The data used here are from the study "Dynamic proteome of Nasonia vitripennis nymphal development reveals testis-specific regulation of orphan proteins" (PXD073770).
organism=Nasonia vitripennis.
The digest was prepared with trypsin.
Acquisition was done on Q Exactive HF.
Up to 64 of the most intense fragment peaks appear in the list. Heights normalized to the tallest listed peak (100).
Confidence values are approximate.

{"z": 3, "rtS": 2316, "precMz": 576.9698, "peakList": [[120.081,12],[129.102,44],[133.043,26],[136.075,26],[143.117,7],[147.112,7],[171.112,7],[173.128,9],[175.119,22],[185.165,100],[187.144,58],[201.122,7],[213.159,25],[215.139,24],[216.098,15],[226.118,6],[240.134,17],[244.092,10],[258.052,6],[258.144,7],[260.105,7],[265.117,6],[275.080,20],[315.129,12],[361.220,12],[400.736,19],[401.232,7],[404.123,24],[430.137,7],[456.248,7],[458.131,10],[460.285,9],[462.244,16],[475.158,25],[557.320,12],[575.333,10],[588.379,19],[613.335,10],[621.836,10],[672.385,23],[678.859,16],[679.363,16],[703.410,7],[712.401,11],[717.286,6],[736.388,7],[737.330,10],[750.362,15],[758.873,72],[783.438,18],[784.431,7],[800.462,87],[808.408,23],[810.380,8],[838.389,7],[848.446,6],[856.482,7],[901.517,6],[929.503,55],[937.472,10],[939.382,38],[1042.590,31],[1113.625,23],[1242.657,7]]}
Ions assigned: y1 +R = 175.119, y3 +SV = 361.220, y4 +V = 460.285, y5 +K = 588.379, y6 +D = 703.410, y7 +P = 800.462, y7^2+ = 400.736, y8 +E = 929.503, y9 +I = 1042.590, y10 +A = 1113.625, y10^2+ = 557.320, y11 +E = 1242.657, y11^2+ = 621.836, y12^2+ +N = 678.859, y13^2+ +C[Carbamidomethyl] = 758.873, y14^2+ +V = 808.408, b2 +IV = 213.159, y7-NH3 = 783.438, y8-H2O^2+ = 456.248, y13-NH3^2+ = 750.362, a2 = 185.165, internal NE-CO = 216.098, internal NE = 244.092, internal VC[Carbamidomethyl] = 260.105, internal C[Carbamidomethyl]N = 275.080, internal NEA = 315.129, internal C[Carbamidomethyl]NE = 404.123, internal C[Carbamidomethyl]NEA = 475.158, imm C(cam) = 133.043, y12^2+ isotope = 679.363
Candidate peptides:
  IVC[Carbamidomethyl]NEAIEPDKVSVR, 99%
Modified residues: carbamidomethylation on C3
Molecular formula: C73H125N21O25S
Calculated mass: 1727.8876 Da
Explained intensity: 62%
From protein: Glycylpeptide N-tetradecanoyltransferase (A0A7M7QFJ6)
Organism: Nasonia vitripennis
Measured neutral mass: 1727.888 Da